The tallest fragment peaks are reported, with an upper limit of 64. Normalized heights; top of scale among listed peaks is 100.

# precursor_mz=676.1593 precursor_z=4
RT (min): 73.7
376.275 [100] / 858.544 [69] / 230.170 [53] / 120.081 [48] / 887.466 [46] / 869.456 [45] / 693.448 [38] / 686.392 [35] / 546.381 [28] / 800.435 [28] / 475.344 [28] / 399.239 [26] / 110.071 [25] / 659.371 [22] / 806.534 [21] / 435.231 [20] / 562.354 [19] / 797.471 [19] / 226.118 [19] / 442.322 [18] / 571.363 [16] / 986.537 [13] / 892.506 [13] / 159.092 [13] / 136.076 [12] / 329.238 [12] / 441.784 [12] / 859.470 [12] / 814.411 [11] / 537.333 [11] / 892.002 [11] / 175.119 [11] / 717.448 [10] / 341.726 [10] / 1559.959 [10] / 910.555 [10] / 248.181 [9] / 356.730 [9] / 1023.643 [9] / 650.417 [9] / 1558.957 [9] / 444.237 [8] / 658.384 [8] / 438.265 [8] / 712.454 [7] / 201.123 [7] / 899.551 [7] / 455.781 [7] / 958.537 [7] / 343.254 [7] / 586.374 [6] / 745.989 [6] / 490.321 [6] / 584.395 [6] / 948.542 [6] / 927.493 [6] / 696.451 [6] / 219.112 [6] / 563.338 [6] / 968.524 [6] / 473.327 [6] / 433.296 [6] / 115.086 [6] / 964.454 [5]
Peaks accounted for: imm(F) = 120.081; int(FA) = 219.112; int(PQ) = 226.118; tag ion = 230.170; b_1 = 329.238; y_1 = 376.275; b_2 = 442.322; y_2 = 475.344; y_3 = 546.381; b_3 = 571.363; int(K[TMT6plex]DI) = 586.374; b_4 = 686.392; y_4 = 693.448; y_8²⁺ = 696.451; y_9²⁺ = 745.989; int(PQVK[TMT6plex]D) = 797.471; b_5 = 800.435; y_5 = 806.534; y_11²⁺ = 858.544; a_6 = 859.470; b_6-H2O = 869.456; b_6 = 887.466; b_12²⁺ = 892.002; b_12²⁺ 13C = 892.506; int(PQVK[TMT6plex]DI) = 910.555; b_13²⁺ = 948.542; a_7 = 958.537; b_7-H2O = 968.524; b_7 = 986.537
Assignment: [TMT6plex]-VLEDNSVPQVK[TMT6plex]DIIFAVK[TMT6plex]
Match probability: 99%
Modifications: a TMT 6/10/11-plex tag on the N-terminus, a TMT 6/10/11-plex tag on K11 and a TMT 6/10/11-plex tag on K18; Elemental formula: C116[13C]12H212N25[15N]3O34; Calculated monoisotopic mass: 2700.6034 Da; Precursor mass error: +1.7 ppm; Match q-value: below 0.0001; From protein: Pyruvate dehydrogenase E1 component subunit beta, mitochondrial (Pdhb, Q9D051); Residues: 337-354; Precursor neutral mass: 2700.608 Da

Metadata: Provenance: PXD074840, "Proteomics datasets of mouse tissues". Material from Mus musculus was analysed. Experimental condition: strain: C57BL/6N; sex: male and female mixed in TMT set. Proteolysis was carried out with trypsin. Note that the data were acquired on Orbitrap Exploris 240 with HCD fragmentation.